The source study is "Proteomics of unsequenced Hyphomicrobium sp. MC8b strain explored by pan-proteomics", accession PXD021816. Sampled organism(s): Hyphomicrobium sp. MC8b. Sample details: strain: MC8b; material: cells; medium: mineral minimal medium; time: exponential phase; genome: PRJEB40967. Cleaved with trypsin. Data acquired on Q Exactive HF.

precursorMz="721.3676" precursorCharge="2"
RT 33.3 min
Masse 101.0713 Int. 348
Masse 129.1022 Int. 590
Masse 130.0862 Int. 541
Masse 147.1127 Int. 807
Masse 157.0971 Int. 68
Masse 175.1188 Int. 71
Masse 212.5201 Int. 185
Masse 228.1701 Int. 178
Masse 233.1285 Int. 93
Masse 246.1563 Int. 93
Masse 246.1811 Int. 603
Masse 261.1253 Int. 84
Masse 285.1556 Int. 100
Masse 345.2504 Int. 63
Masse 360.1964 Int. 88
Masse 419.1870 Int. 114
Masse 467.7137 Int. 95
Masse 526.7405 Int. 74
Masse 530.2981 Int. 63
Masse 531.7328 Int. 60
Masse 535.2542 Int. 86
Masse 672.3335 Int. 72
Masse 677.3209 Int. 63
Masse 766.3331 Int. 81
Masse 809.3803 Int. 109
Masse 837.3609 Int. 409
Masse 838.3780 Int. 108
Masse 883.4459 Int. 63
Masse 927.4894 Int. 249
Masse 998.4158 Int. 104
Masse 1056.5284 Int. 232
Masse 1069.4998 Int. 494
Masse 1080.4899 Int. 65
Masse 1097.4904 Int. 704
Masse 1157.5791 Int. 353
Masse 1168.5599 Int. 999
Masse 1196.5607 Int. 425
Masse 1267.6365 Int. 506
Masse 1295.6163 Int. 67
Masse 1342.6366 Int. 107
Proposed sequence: VGQTETQAPYVVK + a sodium ion in place of a proton (+21.982 Da) (site open)
Confidence: probable
From protein: Methanol dehydrogenase (Cytochrome) large subunit apoprotein (SAMN04488557_2193, A0A1I7NHC5); Position in protein: 186-198
Marked peaks:
imm. Q	101.0713
a2	129.1022
y1-NH3	130.0862
y1	147.1127
b2	157.0971
y2-H2O	228.1701
internal-PY-CO	233.1285
y2	246.1811
internal-PY	261.1253
b3	285.1556
y3	345.2504
b7	766.3331
a8	809.3803
b8	837.3609
y9	1056.5284
b10	1097.4904
y10	1157.5791
a11	1168.5599
b11	1196.5607
y11-H2O	1267.6365
b12	1295.6163